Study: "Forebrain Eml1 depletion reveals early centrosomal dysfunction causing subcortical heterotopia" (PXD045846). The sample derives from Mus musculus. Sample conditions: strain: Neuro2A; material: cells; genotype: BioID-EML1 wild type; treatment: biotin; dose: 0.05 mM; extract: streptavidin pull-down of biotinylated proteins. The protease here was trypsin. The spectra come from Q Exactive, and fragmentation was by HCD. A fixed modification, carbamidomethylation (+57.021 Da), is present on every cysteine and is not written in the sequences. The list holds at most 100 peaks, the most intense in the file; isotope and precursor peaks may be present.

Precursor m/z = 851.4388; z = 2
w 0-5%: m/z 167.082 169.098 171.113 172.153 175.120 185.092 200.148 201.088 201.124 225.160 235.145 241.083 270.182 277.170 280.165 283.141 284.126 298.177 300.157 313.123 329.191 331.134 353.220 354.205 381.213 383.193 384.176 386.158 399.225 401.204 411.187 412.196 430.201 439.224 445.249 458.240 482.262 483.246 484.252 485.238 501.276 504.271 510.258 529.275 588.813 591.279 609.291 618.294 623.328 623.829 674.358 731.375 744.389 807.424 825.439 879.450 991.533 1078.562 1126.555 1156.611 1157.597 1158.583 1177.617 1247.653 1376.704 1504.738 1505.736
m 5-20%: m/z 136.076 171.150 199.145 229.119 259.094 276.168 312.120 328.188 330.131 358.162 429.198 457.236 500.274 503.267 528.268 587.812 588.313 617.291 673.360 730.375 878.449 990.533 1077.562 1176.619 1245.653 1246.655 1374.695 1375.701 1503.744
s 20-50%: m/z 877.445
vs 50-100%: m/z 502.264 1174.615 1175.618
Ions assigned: 175.12 y1 +R, 276.17 y2 +T, 502.26 y4 +PE, 617.29 y5 +D, 730.38 y6 +L, 877.45 y7 +F, 439.22 y7++, 990.53 y8 +I, 1077.56 y9 +S, 1174.62 y10 +P, 587.81 y10++, 1245.65 y11 +A, 623.33 y11++, 1374.70 y12 +E, 1503.74 y13 +E, 199.15 b2 +VV, 328.19 b3 +E, 457.24 b4 +E, 528.27 b5 +A, 825.44 b8 +PSI, 484.25 y4-H2O, 485.24 y4-NH3, 1156.61 y10-H2O, 1157.60 y10-NH3, 510.26 b5-H2O, 807.42 b8-H2O, 171.15 a2, 500.27 a5, 167.08 int. PS-H2O, 169.10 int. AP, 185.09 int. PS, 201.09 int. EA, 201.12 int. SI, 229.12 int. VE, 241.08 int. EE-H2O, 259.09 int. EE, 280.17 int. PSI-H2O, 298.18 int. PSI, 312.12 int. EEA-H2O, 330.13 int. EEA, 358.16 int. VEE, 429.20 int. VEEA, 445.25 int. PSIF, 673.36 int. PSIFLD, 172.15 a2 isotope, 200.15 b2 isotope, 277.17 y2 isotope, 313.12 int. EEA-H2O isotope, 329.19 b3 isotope, 331.13 int. EEA isotope, 430.20 int. VEEA isotope, 458.24 b4 isotope, 501.28 a5 isotope, 503.27 y4 isotope, 504.27 y4 2nd isotope, 529.28 b5 isotope, 588.31 y10++ isotope, 588.81 y10++ 2nd isotope, 618.29 y5 isotope, 623.83 y11++ isotope, 674.36 int. PSIFLD isotope, 731.38 y6 isotope, 878.45 y7 isotope, 879.45 y7 2nd isotope, 991.53 y8 isotope, 1078.56 y9 isotope, 1175.62 y10 isotope, 1176.62 y10 2nd isotope, 1177.62 y10 3rd isotope, 1246.66 y11 isotope, 1247.65 y11 2nd isotope, 1375.70 y12 isotope, 1376.70 y12 2nd isotope, 1504.74 y13 isotope, 1505.74 y13 2nd isotope
Candidate: VVEEAPSIFLDPETR [very high, 99%]
Modified residues: none; Chemical formula: C76H120N18O26; Mass error: +0.5 ppm; Intensity explained: 93%; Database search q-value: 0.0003; Protein: Propionyl-CoA carboxylase alpha chain, mitochondrial (Pcca, Q91ZA3); Location: 295-309; Residues the ladder does not order: P12-E13